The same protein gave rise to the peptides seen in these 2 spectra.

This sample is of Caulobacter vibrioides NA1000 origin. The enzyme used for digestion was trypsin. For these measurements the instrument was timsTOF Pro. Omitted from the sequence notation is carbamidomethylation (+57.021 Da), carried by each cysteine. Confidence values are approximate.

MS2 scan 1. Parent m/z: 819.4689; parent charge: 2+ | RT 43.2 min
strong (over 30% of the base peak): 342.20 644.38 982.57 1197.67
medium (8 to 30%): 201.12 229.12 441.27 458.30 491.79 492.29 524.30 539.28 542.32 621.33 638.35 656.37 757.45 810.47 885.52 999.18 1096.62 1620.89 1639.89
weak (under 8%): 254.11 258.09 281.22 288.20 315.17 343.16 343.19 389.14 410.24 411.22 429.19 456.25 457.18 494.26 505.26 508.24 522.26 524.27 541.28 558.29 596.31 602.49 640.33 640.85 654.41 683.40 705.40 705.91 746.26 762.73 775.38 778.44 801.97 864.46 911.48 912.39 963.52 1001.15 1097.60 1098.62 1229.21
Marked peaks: 288.20 [y2+]; 458.30 [y4+]; 644.38 [y6+]; 757.45 [y7+]; 885.52 [y8+]; 982.57 [y9+]; 491.79 [y9++]; 1096.62 [y10+]; 1197.67 [y11+]; 705.40 [y13++]; 229.12 [b2+]; 342.20 [b3+]; 441.27 [b4+]; 542.32 [b5+]; 656.37 [b6+]; 524.30 [b5-H2O+]; 638.35 [b6-H2O+]; 864.46 [b8-NH3+]; 201.12 [a2+]; 810.47 [precursor-H2O++]
Leading candidate: DLLVTNPQIADAVLR
Confidence: 0.99
Alternatives: -

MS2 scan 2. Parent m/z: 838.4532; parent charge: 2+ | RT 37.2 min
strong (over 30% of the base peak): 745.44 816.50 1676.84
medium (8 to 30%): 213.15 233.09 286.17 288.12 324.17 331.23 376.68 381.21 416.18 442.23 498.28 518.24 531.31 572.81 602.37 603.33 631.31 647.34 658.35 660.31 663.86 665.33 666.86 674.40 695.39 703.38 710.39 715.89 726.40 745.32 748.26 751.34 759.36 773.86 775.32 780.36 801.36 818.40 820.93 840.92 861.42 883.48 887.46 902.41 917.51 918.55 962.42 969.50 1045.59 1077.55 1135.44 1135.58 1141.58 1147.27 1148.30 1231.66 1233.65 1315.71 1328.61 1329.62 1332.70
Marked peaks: 331.23 [y3+]; 674.40 [y6+]; 745.44 [y7+]; 816.50 [y8+]; 917.51 [y9+]; 1045.59 [y10+]; 1231.66 [y12+]; 1332.70 [y13+]; 666.86 [y13++]; 631.31 [b6+]; 759.36 [b7+]; 658.35 [y13-NH3++]; 498.28 [b5-H2O+]; 416.18 [TADQ internal]
Leading candidate: IVMTADQTAATLELAK
Confidence: 0.99
Alternatives: -

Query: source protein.
Outer membrane pilus secretion channel CpaC (cpaC, A0A0H3CC36).

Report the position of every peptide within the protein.
IVMTADQTAATLELAK (77-92), DLLVTNPQIADAVLR (106-120).

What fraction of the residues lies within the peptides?
The protein has 560 residues and they cover 31 of them (6%).